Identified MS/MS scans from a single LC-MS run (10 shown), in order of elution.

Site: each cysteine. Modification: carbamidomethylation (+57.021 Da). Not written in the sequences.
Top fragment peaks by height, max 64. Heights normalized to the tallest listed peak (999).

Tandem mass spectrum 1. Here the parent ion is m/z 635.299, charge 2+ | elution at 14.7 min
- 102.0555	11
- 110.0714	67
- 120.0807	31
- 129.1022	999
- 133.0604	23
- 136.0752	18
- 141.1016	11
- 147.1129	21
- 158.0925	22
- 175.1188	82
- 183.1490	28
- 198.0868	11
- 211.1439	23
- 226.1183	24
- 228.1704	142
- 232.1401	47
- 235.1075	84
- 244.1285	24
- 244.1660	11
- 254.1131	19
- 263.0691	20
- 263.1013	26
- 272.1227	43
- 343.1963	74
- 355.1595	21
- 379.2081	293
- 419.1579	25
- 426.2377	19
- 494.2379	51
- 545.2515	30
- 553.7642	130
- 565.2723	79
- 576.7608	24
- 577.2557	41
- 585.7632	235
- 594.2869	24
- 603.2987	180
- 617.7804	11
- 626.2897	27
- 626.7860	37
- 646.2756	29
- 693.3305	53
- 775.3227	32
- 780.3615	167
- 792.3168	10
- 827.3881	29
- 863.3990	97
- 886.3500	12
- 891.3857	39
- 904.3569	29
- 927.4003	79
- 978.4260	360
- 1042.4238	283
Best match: VKDM[Oxidation]SQADFGR (confidence 99%)
Neutral mass: 1268.583 Da
Labelled peaks:
120.0807  Imm-F
158.0925  y1-NH3
175.1188  y1
211.1439  b2-NH3
228.1704  b2
232.1401  y2
235.1075  internal-DF-CO
244.1285  internal-KD
263.0691  internal-DM[Oxidation]
263.1013  internal-DF
343.1963  b3
379.2081  y3
426.2377  b4-CH4SO
494.2379  y4
553.7642  y10-CH4SO++
565.2723  y5
576.7608  y10-H2O++
585.7632  y10++
603.2987  precursor-CH4SO++
626.2897  precursor-H2O++
626.7860  precursor-NH3++
693.3305  y6
780.3615  y7
827.3881  b8-CH4SO
863.3990  y8-CH4SO
891.3857  b8
927.4003  y8
978.4260  y9-CH4SO
1042.4238  y9

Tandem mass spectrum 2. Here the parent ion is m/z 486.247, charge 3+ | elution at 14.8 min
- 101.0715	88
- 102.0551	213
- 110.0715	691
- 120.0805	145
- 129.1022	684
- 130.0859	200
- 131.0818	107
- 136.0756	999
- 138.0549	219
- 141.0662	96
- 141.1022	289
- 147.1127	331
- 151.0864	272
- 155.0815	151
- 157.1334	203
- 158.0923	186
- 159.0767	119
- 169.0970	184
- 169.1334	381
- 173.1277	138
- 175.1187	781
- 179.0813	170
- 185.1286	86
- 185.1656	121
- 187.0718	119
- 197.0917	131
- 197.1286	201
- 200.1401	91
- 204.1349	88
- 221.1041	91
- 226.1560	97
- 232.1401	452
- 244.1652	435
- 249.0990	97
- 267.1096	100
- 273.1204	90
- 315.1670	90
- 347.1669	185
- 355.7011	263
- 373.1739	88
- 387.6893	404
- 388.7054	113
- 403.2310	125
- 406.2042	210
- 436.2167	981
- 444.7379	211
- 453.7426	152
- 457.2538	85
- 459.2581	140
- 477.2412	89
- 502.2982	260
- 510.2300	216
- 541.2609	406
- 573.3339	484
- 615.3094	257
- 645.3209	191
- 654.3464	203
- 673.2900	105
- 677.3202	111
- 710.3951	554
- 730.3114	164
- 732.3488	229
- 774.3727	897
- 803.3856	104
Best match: KDEPAIASGESQPK (confidence 90%)
Neutral mass: 1455.719 Da
Labelled peaks:
101.0715  Imm-Q
102.0551  Imm-E
129.1022  y1-H2O
130.0859  y1-NH3
147.1127  y1
226.1560  y2-H2O
244.1652  y2
373.1739  b3
459.2581  y4
541.2609  b5
645.3209  y6
654.3464  b6
732.3488  y7
803.3856  y8

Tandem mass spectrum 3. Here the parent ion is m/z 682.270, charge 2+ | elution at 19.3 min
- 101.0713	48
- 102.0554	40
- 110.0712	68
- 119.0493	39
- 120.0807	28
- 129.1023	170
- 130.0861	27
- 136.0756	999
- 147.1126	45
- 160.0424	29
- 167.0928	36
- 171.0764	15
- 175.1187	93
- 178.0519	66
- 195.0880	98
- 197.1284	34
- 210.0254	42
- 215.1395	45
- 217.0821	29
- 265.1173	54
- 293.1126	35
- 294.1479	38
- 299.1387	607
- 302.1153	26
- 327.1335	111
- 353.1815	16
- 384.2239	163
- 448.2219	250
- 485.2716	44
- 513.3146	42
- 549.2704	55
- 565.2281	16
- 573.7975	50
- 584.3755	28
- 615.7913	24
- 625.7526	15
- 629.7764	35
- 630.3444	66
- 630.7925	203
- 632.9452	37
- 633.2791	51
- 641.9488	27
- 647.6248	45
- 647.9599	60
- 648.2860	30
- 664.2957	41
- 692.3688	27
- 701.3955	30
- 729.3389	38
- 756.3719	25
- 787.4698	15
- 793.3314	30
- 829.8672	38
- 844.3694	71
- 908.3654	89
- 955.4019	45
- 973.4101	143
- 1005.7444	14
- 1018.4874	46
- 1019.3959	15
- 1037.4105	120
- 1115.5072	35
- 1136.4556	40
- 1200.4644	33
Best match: YYEDEDTPGM[Oxidation]K (confidence 99%)
Neutral mass: 1362.525 Da
Labelled peaks:
102.0554  Imm-E
129.1023  y1-H2O
130.0861  y1-NH3
136.0756  Imm-Y
147.1126  y1
217.0821  internal-DT
265.1173  internal-YE-CO
293.1126  internal-YE
294.1479  y2
299.1387  a2
302.1153  internal-PGM[Oxidation]
327.1335  b2
384.2239  y4-CH4SO
448.2219  y4
485.2716  y5-CH4SO
549.2704  y5
664.2957  y6
729.3389  y7-CH4SO
793.3314  y7
844.3694  y8-CH4SO
908.3654  y8
973.4101  y9-CH4SO
1019.3959  y9-H2O
1037.4105  y9
1200.4644  y10

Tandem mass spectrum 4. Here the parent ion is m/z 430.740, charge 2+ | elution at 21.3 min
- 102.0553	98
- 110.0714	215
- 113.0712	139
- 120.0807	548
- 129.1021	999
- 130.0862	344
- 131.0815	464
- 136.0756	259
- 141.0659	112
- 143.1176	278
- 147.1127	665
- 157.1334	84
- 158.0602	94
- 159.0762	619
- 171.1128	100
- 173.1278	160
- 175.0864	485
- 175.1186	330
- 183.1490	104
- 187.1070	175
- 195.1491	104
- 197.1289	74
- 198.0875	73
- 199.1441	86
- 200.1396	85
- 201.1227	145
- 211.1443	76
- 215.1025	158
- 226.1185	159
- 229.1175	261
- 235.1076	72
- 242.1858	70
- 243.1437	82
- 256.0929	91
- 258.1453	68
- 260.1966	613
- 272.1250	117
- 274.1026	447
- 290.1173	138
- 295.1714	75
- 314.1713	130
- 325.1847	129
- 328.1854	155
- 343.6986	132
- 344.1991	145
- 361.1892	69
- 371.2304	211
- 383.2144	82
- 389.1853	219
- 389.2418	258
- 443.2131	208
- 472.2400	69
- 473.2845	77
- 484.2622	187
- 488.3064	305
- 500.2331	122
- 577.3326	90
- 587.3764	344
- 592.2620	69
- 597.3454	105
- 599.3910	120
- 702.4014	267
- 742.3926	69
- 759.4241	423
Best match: TGDVVEIK (confidence 99%)
Neutral mass: 859.465 Da
Labelled peaks:
102.0553  Imm-E
129.1021  y1-H2O
130.0862  y1-NH3
131.0815  a2
141.0659  b2-H2O
147.1127  y1
159.0762  b2
242.1858  y2-H2O
256.0929  b3-H2O
260.1966  y2
272.1250  internal-GDV
274.1026  b3
314.1713  internal-DVV
328.1854  internal-VVE
371.2304  y3-H2O
389.2418  y3
443.2131  internal-DVVE
472.2400  b5
488.3064  y4
587.3764  y5
702.4014  y6
742.3926  y7-NH3
759.4241  y7

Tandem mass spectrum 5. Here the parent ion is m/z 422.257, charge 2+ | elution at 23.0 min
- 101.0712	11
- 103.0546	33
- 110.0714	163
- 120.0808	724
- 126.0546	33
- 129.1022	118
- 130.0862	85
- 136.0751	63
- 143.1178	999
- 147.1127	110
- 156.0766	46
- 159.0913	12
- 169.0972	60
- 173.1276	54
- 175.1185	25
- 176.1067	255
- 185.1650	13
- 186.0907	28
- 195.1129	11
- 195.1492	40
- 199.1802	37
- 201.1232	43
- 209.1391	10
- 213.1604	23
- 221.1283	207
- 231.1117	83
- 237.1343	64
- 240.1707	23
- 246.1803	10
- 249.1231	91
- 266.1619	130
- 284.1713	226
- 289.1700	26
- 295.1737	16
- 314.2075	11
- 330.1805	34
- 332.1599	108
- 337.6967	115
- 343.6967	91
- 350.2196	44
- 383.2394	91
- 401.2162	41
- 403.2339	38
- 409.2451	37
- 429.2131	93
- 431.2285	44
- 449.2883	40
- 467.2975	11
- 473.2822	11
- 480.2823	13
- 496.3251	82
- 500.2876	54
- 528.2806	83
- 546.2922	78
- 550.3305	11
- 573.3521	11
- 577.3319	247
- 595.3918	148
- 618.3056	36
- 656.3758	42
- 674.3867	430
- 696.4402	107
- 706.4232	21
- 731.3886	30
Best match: FTVLVHK (confidence 99%)
Neutral mass: 842.499 Da
Labelled peaks:
110.0714  Imm-H
120.0808  Imm-F
129.1022  y1-H2O
130.0862  y1-NH3
147.1127  y1
221.1283  a2
231.1117  b2-H2O
249.1231  b2
266.1619  y2-H2O
284.1713  y2
314.2075  internal-TVL
330.1805  b3-H2O
350.2196  internal-LVH
383.2394  y3
449.2883  internal-VLVH
496.3251  y4
595.3918  y5
696.4402  y6

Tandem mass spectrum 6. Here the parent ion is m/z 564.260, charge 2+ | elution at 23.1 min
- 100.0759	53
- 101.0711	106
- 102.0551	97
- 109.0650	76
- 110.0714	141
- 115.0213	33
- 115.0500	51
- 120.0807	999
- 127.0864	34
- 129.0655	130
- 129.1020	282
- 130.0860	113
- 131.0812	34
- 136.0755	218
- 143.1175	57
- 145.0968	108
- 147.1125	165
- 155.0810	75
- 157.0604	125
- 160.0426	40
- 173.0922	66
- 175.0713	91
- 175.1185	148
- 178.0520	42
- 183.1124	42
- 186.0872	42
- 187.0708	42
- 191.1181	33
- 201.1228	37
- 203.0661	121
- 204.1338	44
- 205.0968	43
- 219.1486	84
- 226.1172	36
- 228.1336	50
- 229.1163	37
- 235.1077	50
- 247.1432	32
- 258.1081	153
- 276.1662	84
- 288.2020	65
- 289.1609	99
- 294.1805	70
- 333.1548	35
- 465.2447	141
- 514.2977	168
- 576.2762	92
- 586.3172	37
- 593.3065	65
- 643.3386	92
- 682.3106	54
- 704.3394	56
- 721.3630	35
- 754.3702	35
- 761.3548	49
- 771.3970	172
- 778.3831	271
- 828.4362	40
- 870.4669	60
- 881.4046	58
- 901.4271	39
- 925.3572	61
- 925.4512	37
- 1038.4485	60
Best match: SDFGQQGNFK (confidence 99%)
Neutral mass: 1126.505 Da
Labelled peaks:
101.0711  Imm-Q
120.0807  Imm-F
129.1020  y1-H2O
130.0860  y1-NH3
147.1125  y1
175.0713  a2
203.0661  b2
294.1805  y2
333.1548  internal-FGQ
465.2447  y4
576.2762  y5-NH3
593.3065  y5
704.3394  y6-NH3
721.3630  y6
761.3548  y7-NH3
778.3831  y7
925.4512  y8

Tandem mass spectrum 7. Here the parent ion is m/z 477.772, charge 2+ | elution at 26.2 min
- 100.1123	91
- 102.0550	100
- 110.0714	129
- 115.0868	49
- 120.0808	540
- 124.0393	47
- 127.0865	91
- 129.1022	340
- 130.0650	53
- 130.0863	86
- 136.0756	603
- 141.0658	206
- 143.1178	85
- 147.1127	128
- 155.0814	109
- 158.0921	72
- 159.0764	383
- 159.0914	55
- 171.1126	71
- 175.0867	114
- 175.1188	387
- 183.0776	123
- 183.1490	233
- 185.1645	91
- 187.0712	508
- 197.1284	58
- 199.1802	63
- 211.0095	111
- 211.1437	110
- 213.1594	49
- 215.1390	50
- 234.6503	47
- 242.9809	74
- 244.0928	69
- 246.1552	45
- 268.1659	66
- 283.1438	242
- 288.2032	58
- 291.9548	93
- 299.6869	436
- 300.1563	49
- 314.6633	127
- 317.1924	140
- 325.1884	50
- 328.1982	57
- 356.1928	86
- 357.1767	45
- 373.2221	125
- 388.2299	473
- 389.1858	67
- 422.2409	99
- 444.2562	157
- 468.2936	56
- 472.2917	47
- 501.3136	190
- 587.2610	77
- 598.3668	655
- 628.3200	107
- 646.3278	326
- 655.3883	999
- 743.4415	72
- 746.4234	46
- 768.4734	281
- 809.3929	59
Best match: GELGPIAAAR (confidence 99%)
Neutral mass: 953.529 Da
Labelled peaks:
102.0550  Imm-E
127.0865  internal-GP-CO
143.1178  internal-LG-CO
155.0814  internal-GP
158.0921  y1-NH3
159.0764  a2
171.1126  internal-LG
175.1188  y1
183.1490  internal-PI-CO
187.0712  b2
211.1437  internal-PI
246.1552  y2
268.1659  internal-LGP
299.6869  y6++
300.1563  b3
317.1924  y3
328.1982  y7++
357.1767  b4
388.2299  y4
501.3136  y5
598.3668  y6
655.3883  y7
768.4734  y8

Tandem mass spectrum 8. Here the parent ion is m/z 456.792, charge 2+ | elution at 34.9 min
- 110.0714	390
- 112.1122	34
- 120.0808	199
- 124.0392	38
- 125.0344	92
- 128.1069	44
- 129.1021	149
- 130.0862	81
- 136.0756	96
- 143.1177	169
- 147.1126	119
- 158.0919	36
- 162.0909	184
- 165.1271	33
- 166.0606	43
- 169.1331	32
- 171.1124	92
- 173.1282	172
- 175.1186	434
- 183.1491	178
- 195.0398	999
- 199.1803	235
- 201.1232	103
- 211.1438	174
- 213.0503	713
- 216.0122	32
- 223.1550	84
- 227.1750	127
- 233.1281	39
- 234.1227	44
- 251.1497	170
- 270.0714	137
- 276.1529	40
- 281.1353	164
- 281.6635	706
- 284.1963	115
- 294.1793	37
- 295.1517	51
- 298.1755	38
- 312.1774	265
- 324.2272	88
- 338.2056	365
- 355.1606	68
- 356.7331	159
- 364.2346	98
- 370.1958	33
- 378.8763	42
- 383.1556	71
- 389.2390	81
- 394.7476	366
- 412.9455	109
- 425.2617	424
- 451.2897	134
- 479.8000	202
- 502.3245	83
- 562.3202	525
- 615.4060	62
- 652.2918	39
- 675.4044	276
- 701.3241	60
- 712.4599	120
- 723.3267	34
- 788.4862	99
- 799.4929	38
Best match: ISPLILEK (confidence 90%)
Neutral mass: 911.569 Da
Labelled peaks:
129.1021  y1-H2O
130.0862  y1-NH3
147.1126  y1
173.1282  a2
201.1232  b2
276.1529  y2
298.1755  b3
356.7331  y6++
389.2390  y3
502.3245  y4
615.4060  y5
712.4599  y6
799.4929  y7

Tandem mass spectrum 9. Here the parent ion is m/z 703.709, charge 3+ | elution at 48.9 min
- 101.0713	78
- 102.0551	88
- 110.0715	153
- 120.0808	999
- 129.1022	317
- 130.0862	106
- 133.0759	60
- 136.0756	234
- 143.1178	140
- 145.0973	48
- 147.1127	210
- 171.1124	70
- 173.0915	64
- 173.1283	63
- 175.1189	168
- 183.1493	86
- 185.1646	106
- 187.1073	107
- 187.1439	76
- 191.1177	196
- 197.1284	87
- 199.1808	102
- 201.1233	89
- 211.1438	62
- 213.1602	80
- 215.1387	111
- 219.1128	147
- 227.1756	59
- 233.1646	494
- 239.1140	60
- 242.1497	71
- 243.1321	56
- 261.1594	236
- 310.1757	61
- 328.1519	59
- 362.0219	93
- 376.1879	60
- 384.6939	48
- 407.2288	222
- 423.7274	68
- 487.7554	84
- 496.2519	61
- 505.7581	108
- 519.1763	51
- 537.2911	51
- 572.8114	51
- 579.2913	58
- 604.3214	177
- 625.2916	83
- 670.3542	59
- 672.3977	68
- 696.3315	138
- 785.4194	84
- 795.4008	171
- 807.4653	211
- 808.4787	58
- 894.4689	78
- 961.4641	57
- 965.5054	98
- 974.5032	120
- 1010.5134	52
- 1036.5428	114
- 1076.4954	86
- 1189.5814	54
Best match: EHAPVALGAAGVAAVVAESYAR (confidence 90%)
Neutral mass: 2108.105 Da
Labelled peaks:
102.0551  a1
110.0715  Imm-H
136.0756  Imm-Y
175.1189  y1
239.1140  a2
242.1497  internal-ALG
423.7274  b9++
487.7554  b11++
496.2519  y4
537.2911  b12++
572.8114  b13++
625.2916  y5
696.3315  y6
795.4008  y7
894.4689  y8
965.5054  y9
974.5032  b11
1036.5428  y10

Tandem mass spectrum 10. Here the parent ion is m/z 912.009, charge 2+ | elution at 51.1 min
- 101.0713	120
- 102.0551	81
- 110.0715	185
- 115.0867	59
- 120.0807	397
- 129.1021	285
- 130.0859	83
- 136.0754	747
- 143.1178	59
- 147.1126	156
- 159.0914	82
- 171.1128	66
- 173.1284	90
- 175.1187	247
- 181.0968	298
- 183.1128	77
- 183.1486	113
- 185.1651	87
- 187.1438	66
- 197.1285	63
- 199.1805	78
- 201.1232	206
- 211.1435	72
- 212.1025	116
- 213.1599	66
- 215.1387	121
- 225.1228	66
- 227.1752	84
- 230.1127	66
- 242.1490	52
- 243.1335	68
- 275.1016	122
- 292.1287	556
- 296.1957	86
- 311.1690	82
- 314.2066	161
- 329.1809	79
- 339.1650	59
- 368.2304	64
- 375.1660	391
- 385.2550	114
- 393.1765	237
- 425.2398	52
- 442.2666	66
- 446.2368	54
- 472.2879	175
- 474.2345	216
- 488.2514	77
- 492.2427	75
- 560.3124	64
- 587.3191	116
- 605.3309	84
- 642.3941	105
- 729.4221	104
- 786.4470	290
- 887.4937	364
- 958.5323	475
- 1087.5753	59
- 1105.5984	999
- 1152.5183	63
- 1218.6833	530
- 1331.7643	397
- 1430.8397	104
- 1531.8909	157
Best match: YQTVLIFATGSGISPIR (confidence 99%)
Neutral mass: 1822.003 Da
Labelled peaks:
101.0713  Imm-Q
120.0807  Imm-F
136.0754  Imm-Y
143.1178  internal-GI-CO
171.1128  internal-GI
173.1284  internal-TV-CO
175.1187  y1
183.1128  internal-TV-H2O
183.1486  internal-PI-CO
185.1651  internal-VL-CO
199.1805  internal-LI-CO
201.1232  internal-TV
211.1435  internal-PI
212.1025  internal-QT-H2O
213.1599  internal-VL
227.1752  internal-LI
230.1127  internal-QT
275.1016  b2-NH3
292.1287  b2
296.1957  internal-TVL-H2O
311.1690  internal-QTV-H2O
314.2066  internal-TVL
329.1809  internal-QTV
368.2304  y3-NH3
375.1660  b3-H2O
385.2550  y3
393.1765  b3
442.2666  internal-QTVL
472.2879  y4
474.2345  b4-H2O
492.2427  b4
587.3191  b5-H2O
605.3309  b5
642.3941  y6
729.4221  y7
786.4470  y8
887.4937  y9
958.5323  y10
1105.5984  y11
1218.6833  y12
1331.7643  y13
1430.8397  y14
1531.8909  y15

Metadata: The biological material was derived from Nicotiana benthamiana. Experimental condition: material: leaf GFP affinity capture eluate; extract: GFP-Trap pull-down, in-gel trypsin digest. Digestion protease: trypsin. The measurements were made on Q Exactive.